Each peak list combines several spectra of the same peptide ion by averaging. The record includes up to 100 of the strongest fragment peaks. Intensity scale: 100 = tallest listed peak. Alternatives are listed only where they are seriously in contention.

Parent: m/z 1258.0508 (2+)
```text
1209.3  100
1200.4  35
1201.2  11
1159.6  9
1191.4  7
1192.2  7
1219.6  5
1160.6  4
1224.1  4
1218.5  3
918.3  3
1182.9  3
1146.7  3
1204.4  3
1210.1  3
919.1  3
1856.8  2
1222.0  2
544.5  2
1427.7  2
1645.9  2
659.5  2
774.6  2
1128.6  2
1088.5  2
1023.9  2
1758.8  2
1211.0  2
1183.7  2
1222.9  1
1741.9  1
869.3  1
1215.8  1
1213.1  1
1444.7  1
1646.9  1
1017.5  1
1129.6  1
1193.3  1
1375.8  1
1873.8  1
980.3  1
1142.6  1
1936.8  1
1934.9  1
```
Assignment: NQESSILSNS(+79.97)NDEQDDDKKLR
Confidence: 50%
Not ruled out: NQESSILS(+79.97)NSNDEQDDDKKLR (20%); NQESS(+79.97)ILSNSNDEQDDDKKLR (15%); NQES(+79.97)SILSNSNDEQDDDKKLR (10%)
The doubt is over which residue is modified.
Annotation, taking the likeliest candidate:
mz,ion
544.5,y(4)
774.6,y(6)
1146.7,y(9)
1201.2,y(20)^2
1741.9,b(15)
1444.7,y(12)-H3PO4
1645.9,y(14)-H3PO4
1758.8,b(16)-H3PO4
1873.8,b(17)-H3PO4
1209.3,precursor-H3PO4^2
1646.9,y(14)-H3PO4 M+1

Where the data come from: The material is from Plasmodium falciparum. Precursors were fragmented using CID. Fragment masses are of low resolution, good to about 0.5 m/z.